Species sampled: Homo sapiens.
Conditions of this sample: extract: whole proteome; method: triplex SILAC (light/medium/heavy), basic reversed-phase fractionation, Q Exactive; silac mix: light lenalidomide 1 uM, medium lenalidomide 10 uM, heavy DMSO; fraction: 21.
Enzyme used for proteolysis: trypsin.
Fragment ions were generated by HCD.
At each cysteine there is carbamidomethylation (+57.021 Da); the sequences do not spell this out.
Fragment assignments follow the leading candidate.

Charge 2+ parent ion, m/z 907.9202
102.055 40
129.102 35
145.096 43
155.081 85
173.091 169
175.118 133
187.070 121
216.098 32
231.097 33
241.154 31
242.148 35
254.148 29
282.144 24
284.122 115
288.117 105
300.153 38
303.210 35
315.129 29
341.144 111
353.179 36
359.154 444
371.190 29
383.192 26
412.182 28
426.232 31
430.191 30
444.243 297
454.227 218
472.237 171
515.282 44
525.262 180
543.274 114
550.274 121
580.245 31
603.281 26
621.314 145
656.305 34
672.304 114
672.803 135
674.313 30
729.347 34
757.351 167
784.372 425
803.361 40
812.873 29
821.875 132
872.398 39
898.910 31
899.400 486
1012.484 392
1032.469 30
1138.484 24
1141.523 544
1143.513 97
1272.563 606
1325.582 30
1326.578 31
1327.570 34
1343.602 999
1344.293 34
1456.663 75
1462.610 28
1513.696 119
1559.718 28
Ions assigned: y1 +R 175.118 | y2 +K 303.210 | y4 +SC 550.274 | y5 +A 621.314 | y6 +Y 784.372 | y7 +D 899.400 | y8 +I 1012.484 | y9 +E 1141.523 | y10 +M 1272.563 | y11 +A 1343.602 | y11++ 672.304 | y13 +GI 1513.696 | y13++ 757.351 | y14++ +E 821.875 | y15++ +T 872.398 | b2 +AT 173.091 | b4 +EG 359.154 | b5 +I 472.237 | b6 +A 543.274 | b7 +M 674.313 | b8 +E 803.361 | y11-H2O 1325.582 | y11-NH3 1326.578 | y14-H2O++ 812.873 | b2-H2O 155.081 | b3-H2O 284.122 | b4-H2O 341.144 | b5-H2O 454.227 | b6-H2O 525.262 | b7-H2O 656.305 | a2 145.096 | a5 444.243 | a6 515.282 | prec-H2O++ 898.910 | internal EG 187.070 | internal TE 231.097 | internal GIA 242.148 | internal EGI-H2O 282.144 | internal TEG 288.117 | internal EGI 300.153 | internal EGIA 371.190 | immonium E 102.055 | y11++ isotope 672.803 | y11-NH3 isotope 1327.570
Match: ATEGIAMEIDYASCKR 0.99
Monoisotopic mass: 1813.8339 Da; Precursor error: -4.4 ppm; Protein's organism: Homo sapiens; Order not fixed by the main ion series: S13-C14